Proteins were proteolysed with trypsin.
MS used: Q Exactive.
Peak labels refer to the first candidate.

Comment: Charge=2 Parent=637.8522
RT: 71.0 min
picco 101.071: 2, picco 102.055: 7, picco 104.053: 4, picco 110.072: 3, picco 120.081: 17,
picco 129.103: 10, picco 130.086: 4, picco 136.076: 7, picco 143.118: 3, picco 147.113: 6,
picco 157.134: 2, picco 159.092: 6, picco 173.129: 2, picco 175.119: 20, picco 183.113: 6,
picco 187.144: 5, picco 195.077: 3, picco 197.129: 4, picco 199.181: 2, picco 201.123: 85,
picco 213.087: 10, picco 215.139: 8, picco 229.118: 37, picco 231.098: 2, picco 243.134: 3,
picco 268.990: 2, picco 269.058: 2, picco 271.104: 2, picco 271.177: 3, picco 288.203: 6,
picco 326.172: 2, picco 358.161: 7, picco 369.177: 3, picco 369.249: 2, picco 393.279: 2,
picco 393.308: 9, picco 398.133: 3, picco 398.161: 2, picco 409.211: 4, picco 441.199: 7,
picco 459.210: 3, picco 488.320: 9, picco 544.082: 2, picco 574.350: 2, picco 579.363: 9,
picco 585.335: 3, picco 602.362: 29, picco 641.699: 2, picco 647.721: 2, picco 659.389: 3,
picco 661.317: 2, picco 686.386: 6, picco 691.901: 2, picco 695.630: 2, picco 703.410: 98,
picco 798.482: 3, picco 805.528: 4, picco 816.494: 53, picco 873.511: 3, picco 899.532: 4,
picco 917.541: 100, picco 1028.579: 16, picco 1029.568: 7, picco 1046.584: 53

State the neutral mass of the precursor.
In daltons, 1273.690, from (m/z − 1.00728) × 2.

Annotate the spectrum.
y1 +R 175.119, y2 +L 288.203, y4 +SL 488.320, y5 +N 602.362, y6 +T 703.410, y7 +L 816.494, y8 +T 917.541, y9 +E 1046.584, b2 +DL 229.118, b3 +E 358.161, b4 +T 459.210, y2-17 271.177, y5-17 585.335, y6-17 686.386, y7-18 798.482, y8-18 899.532, y9-18 1028.579, b4-18 441.199, a2 201.123, int TL-28 187.144, int TL-18 197.129, int ET-18 213.087, int TL 215.139, int ET 231.098, int LE 243.134, immonium E 102.055

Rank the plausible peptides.
  DLETLTNSLLR - secure

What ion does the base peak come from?
It is y8 at m/z 917.541: the last 8 residues (TLTNSLLR), charge 1+.

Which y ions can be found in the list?
y1, y2, y4, y5, y6, y7, y8 and y9.

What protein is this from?
Cytoplasmic filament protein A (HMPREF9195_01618, A0AA87TEN0, Treponema medium), residues 161 to 171 (not unique: other genes encoding it, 2).

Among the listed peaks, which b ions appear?
b2, b3 and b4.